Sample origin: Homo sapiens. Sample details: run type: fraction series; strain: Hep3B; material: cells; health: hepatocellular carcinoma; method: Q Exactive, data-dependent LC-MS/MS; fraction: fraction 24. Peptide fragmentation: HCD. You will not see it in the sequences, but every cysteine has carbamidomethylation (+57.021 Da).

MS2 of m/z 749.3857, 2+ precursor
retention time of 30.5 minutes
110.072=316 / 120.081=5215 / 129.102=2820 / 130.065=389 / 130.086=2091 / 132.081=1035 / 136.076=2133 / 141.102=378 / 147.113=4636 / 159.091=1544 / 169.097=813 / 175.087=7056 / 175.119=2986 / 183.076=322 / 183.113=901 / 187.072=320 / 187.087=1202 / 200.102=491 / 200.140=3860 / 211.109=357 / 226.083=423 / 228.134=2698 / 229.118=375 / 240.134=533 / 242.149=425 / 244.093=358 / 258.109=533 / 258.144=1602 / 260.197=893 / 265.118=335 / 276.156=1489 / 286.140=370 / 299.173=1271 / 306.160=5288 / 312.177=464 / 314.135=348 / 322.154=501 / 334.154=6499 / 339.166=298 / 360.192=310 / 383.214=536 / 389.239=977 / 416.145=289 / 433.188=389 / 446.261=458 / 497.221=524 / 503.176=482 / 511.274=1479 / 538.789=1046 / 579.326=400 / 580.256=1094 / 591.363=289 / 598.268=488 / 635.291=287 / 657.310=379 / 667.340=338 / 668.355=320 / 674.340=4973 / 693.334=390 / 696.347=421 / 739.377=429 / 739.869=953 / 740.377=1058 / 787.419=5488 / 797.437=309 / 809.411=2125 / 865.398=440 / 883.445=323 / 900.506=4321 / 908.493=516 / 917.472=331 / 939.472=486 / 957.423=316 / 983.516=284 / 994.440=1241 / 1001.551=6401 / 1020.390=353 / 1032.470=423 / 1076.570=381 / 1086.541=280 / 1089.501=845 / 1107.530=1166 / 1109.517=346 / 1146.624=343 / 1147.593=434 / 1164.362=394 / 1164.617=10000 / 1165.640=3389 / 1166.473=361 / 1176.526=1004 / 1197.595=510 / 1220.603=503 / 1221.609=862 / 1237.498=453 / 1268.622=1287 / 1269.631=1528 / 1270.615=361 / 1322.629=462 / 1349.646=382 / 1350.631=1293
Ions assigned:
175.12  y1 +R
312.18  y2 +H
383.21  y3 +A
511.27  y4 +Q
674.34  y5 +Y
787.42  y6 +L
900.51  y7 +L
1001.55  y8 +T
1164.62  y9 +Y
334.15  b2 +FW
497.22  b3 +Y
598.27  b4 +T
657.31  y5-NH3
1147.59  y9-NH3
667.34  y10-NH3(2+)
580.26  b4-H2O
693.33  b5-H2O
306.16  a2
740.38  p-H2O(2+)
200.10  internal-QA
265.12  internal-YT
110.07  imm(H)
120.08  imm(F)
136.08  imm(Y)
159.09  imm(W)
Sequence: FWYTLLYQAHR
P(correct): 0.99
Formula: C74H100N18O16
Explained intensity: 48%
Protein match: Neutral alpha-glucosidase AB (GANAB, Q14697)
Taxon: Homo sapiens
Stretches of unproven order: F1-W2